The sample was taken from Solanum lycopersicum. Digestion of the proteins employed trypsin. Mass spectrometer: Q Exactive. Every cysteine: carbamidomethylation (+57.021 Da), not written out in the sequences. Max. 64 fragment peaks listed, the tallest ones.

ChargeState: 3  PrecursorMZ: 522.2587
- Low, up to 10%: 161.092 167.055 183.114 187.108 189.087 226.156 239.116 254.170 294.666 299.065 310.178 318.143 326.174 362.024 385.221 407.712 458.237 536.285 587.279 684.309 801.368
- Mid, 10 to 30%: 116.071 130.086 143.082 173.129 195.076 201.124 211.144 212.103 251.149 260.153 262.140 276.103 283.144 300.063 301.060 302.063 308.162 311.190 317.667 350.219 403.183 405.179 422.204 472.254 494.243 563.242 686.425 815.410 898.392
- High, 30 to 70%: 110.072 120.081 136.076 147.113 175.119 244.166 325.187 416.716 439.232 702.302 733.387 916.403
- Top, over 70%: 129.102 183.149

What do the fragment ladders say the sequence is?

A neutral mass of 1563.754 Da follows from the precursor at m/z 522.2587 with charge 3+.

y ladder as read from the C-terminus, with water plus a proton (19.018) as the base:
y1 147.113: +128.095 = K
y3 385.221: +238.108 = a gap that could be H + T
y4 472.254: +87.033 = S
y5 587.279: +115.025 = D
y6 702.302: +115.023 = D
y7 801.368: +99.066 = V
y8 916.403: +115.035 = D
From the last y ion to the whole peptide (MH+): 648.36 = a gap, left open

b ions, from the N-terminus, starting at a proton (1.007):
b2 212.103: +211.096 = a gap that could be N + P
b3 325.187: +113.084 = L/I
b4 439.232: +114.045 = N
b5 536.285: +97.053 = P

b 536.285 plus y 916.403 differs from the neutral mass plus two protons by 113.08 = L/I

Reading, N- to C-terminus: (211.096 Da)LNPLDVDDS(238.108 Da)K (unresolved stretches are given as masses). Any L could be I.

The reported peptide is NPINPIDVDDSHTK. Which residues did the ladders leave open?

NP accounts for the 211.096 gap (calc. 211.096).
HT accounts for the 238.108 gap (calc. 238.107).
Total: 1563.753 Da calculated, 1563.754 Da from the precursor.

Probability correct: 99%
Explained peaks:
mz,ion
110.072,immonium H
116.071,y2-NH3 2+
129.102,y1-H2O
130.086,y1-NH3
147.113,y1
195.076,b2-NH3
212.103,b2
308.162,b3-NH3
325.187,b3
326.174,int(PID)
385.221,y3
422.204,b4-NH3
439.232,b4
472.254,y4
536.285,b5
587.279,y5
702.302,y6
801.368,y7
898.392,y8-H2O
916.403,y8